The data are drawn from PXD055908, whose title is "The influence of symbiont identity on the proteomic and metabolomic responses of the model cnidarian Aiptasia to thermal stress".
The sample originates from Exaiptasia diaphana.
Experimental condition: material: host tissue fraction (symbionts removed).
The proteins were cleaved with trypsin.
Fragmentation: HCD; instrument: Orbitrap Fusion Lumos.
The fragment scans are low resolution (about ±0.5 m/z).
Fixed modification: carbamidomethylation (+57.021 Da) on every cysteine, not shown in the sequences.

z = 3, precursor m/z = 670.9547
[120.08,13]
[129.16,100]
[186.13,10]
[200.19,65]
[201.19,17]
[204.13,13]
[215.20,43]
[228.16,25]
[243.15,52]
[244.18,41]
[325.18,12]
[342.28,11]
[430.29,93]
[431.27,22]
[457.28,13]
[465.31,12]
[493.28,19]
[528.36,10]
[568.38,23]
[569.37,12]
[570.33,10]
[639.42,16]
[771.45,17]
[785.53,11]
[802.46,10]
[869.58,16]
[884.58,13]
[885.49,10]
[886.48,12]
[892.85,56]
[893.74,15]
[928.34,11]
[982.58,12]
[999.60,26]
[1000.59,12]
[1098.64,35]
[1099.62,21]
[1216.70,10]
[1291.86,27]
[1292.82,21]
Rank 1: NAFACFDEDGVGSIHEDK
Match confidence: low, 60%
Could also be: something unlisted [low, 40%]
Measured neutral mass: 2009.842 Da
Ion assignments:
m/z 120.08: imm. F
m/z 129.16: y1-H2O
m/z 186.13: b2
m/z 528.36: y4
m/z 785.53: y7
m/z 884.58: y8